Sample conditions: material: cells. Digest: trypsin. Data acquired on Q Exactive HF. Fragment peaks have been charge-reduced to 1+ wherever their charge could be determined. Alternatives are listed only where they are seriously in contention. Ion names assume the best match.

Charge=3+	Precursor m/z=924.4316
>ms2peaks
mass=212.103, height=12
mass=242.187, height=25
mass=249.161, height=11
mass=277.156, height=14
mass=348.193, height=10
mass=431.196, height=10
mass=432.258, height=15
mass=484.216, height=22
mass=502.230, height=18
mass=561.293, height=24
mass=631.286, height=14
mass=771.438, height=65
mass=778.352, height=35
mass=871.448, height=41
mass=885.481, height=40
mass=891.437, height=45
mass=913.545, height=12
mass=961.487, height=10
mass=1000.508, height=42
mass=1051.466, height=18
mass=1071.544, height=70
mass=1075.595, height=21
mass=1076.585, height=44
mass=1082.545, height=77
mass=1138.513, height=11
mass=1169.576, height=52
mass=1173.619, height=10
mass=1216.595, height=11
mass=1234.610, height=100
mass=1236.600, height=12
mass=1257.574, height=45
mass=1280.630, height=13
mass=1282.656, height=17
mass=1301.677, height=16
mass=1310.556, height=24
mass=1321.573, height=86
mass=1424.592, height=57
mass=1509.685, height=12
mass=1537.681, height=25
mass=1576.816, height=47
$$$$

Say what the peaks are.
[(212.103, "internal NP"), (249.161, "internal IY-CO"), (277.156, "internal IY"), (348.193, "internal IYA"), (432.258, "y(4)"), (484.216, "b(4)"), (631.286, "b(5)"), (771.438, "y(7)"), (778.352, "b(6)"), (885.481, "y(8)"), (891.437, "b(7)"), (1000.508, "y(9)"), (1051.466, "b(8)"), (1071.544, "y(10)"), (1216.595, "y(11)-H2O"), (1234.610, "y(11)"), (1310.556, "b(11)"), (1424.592, "b(12)"), (1509.685, "a(13)"), (1537.681, "b(13)")]

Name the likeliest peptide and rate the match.
RDPDFFLC[Carbamidomethyl]SGDNIYADNPIEASVR
Probability: 99%
Alternative assignments: -

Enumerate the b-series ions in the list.
b4, b5, b6, b7, b8, b11, b12 and b13.

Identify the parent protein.
Alkaline phosphatase D (phoD2, A0ABY3ZCH2), residues 189 to 212.